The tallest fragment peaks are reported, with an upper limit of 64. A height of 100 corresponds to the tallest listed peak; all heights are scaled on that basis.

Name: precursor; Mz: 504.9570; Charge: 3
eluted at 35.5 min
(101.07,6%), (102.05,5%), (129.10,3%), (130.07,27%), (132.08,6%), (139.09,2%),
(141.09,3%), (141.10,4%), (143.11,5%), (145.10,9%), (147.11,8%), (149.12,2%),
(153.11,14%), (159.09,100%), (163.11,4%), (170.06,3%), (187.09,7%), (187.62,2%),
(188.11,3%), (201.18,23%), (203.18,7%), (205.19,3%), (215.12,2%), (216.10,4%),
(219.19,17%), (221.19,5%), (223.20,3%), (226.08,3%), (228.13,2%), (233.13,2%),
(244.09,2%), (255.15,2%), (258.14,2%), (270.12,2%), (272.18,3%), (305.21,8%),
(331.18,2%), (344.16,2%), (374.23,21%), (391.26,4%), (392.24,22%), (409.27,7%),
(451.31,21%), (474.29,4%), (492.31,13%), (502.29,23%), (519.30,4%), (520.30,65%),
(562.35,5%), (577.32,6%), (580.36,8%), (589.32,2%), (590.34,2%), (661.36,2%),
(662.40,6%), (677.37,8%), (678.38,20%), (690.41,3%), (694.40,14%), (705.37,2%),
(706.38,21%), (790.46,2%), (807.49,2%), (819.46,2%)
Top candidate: [+304.2054]-SQWLNEK[+304.2054]
Estimated confidence: 0.99
Modifications: an iTRAQ 8-plex tag on the N-terminus and an iTRAQ 8-plex tag on K7
Theoretical neutral mass: 1511.8558 Da
Mass error: -4.3 ppm
Cleavages seen: 6 of 6
Measured neutral mass: 1511.849 Da
Ion assignments: 101.07 Q immonium; 102.05 E immonium; 159.09 W immonium; 216.10 NE-CO internal; 226.08 NE-H2O internal; 228.13 LN internal; 244.09 NE internal; 305.21 tag ion; 392.24 b1; 451.31 y1; 492.31 a2; 502.29 b2-H2O; 520.30 b2; 562.35 y2-H2O; 580.36 y2; 677.37 y3-NH3; 678.38 a3; 694.40 y3; 706.38 b3; 790.46 y4-NH3; 807.49 y4; 819.46 b4

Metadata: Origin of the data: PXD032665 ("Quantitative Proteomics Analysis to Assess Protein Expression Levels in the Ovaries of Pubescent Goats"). The sample was sourced from Capra hircus. Conditions of this sample: strain: Anhui white goat; material: ovary; itraq mix: prepubertal and pubertal ovaries. The enzyme used for digestion was trypsin. The spectra were recorded on Q Exactive HF.